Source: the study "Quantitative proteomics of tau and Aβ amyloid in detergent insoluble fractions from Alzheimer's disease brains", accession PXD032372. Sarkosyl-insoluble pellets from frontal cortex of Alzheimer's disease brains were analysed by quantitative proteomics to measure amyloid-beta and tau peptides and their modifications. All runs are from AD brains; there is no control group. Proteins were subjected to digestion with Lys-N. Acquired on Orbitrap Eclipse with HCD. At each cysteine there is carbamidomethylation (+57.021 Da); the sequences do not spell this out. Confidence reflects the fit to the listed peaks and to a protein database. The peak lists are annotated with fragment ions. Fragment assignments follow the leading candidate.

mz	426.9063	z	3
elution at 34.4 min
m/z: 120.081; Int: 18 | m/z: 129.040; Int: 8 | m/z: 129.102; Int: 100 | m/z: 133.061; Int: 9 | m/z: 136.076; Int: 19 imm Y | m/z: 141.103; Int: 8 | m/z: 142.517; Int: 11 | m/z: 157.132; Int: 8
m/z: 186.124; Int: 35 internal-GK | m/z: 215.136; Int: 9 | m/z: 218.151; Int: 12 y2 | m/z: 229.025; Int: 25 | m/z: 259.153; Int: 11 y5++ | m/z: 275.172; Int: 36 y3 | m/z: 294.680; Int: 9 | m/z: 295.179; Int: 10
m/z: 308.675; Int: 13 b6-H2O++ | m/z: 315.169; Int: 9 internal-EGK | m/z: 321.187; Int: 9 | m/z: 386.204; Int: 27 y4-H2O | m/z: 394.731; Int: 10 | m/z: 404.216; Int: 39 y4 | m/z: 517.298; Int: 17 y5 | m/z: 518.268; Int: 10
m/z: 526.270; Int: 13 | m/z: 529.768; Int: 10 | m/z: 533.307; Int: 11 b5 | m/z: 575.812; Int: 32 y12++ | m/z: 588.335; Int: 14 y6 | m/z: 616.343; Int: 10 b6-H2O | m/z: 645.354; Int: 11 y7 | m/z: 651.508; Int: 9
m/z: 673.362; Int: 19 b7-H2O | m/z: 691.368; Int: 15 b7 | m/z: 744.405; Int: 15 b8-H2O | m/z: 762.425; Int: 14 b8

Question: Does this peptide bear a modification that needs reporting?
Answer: No, none.

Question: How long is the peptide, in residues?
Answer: 13 amino acid residues.

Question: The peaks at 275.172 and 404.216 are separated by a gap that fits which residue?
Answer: Peak-to-peak difference 129.044; matches glutamate (E), residue mass 129.043.

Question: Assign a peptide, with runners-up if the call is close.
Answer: KIYAGTGALEGKA
Confidence in the match: firm
Not ruled out: -

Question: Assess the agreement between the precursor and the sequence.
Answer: By calculation the m/z is 426.9066, which means an error of -0.7 ppm.

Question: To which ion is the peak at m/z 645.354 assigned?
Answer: m/z 645.354 is identified as y7, representing the last 7 residues (GALEGKA), charge 1+.

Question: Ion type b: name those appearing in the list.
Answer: b5, b7 and b8.